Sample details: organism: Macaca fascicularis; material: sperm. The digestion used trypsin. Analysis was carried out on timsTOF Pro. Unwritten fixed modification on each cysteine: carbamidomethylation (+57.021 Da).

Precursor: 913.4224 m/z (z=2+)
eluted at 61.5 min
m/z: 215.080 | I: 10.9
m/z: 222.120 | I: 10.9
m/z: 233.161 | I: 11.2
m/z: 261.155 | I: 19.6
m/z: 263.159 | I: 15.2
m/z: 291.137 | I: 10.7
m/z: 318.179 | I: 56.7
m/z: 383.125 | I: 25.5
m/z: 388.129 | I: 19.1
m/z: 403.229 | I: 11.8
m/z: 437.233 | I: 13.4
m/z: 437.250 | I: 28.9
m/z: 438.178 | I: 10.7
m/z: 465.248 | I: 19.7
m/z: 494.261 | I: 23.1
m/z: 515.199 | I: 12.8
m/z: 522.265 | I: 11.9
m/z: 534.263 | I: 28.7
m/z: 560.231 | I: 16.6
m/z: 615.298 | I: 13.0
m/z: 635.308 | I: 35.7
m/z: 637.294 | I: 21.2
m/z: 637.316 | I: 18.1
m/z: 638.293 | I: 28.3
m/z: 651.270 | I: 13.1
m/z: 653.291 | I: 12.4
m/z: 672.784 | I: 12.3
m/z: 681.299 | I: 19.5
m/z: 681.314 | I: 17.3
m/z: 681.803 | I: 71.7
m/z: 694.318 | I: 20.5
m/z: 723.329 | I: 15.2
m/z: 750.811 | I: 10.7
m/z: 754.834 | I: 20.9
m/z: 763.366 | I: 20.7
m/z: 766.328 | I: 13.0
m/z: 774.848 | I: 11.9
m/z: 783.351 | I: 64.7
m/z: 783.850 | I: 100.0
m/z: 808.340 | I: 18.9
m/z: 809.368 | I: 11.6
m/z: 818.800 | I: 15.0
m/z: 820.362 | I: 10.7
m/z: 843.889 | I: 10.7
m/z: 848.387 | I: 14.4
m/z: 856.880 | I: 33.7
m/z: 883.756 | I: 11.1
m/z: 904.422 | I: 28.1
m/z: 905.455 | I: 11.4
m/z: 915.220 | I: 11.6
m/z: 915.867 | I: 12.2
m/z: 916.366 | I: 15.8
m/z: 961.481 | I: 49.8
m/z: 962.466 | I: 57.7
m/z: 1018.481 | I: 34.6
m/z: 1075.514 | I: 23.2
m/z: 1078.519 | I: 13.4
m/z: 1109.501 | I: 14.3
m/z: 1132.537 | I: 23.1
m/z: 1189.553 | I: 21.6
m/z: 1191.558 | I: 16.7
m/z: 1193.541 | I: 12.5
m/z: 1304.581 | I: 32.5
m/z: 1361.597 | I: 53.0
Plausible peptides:
1) LFGFGDGGGGPTQTMLDR (prob. 99%)
Formula: C79H120N22O26S; Share of listed intensity explained: 58%; Cleavages seen: 14 of 17; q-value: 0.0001; Observed mass: 1824.830 Da; Cleavage: one end was not made by the enzyme; Residues the ladder does not order: P11-T12, L16-R18
Fragment matches: 403.229 = y3 +LDR; 534.263 = y4 +M; 635.308 = y5 +T; 763.366 = y6 +Q; 961.481 = y8 +PT; 1018.481 = y9 +G; 1075.514 = y10 +G; 1132.537 = y11 +G; 1189.553 = y12 +G; 1304.581 = y13 +D; 1361.597 = y14 +G; 681.314 = y14²⁺; 754.834 = y15²⁺ +F; 783.351 = y16²⁺ +G; 856.880 = y17²⁺ +F; 261.155 = b2 +LF; 318.179 = b3 +G; 465.248 = b4 +F; 522.265 = b5 +G; 637.294 = b6 +D; 694.318 = b7 +G; 1191.558 = b13; 672.784 = y14-NH3²⁺; 774.848 = y16-NH3²⁺; 848.387 = y17-NH3²⁺; 233.161 = a2; 437.250 = a4; 904.422 = precursor-H2O²⁺; 783.850 = y16²⁺ iso1